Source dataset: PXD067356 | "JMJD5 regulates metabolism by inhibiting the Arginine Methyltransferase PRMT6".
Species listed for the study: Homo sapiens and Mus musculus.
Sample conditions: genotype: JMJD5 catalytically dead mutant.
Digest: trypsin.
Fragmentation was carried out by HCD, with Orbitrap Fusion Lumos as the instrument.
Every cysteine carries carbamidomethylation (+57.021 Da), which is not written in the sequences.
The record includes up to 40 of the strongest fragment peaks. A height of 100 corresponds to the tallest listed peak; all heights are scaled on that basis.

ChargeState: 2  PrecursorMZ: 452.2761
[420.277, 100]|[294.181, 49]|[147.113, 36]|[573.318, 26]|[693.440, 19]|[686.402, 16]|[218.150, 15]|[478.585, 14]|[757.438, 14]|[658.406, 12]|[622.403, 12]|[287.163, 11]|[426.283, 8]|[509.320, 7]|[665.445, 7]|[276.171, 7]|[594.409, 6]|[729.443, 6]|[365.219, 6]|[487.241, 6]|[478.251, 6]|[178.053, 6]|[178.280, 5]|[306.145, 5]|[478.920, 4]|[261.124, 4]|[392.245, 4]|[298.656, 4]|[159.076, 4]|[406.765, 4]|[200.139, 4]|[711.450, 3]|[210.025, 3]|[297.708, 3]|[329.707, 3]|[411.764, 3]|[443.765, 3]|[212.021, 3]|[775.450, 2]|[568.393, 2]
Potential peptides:
1) RIVGM[Oxidation]IAK | 99%
Theoretical neutral mass: 902.5372 Da | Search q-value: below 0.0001 | Observed mass: 902.538 Da | Residues the ladder does not order: R1-G4
Peak identities:
- y1, 147.113
- y2-H2O, 200.139
- y2, 218.150
- b5²⁺, 287.163
- precursor-CH4SO²⁺, 420.277
- b4, 426.283
- precursor-NH3²⁺, 443.765
- b5-CH4SO, 509.320
- b5, 573.318
- b6-CH4SO, 622.403
- a6, 658.406
- b6, 686.402
- b7-CH4SO, 693.440
- a7, 729.443
- b7, 757.438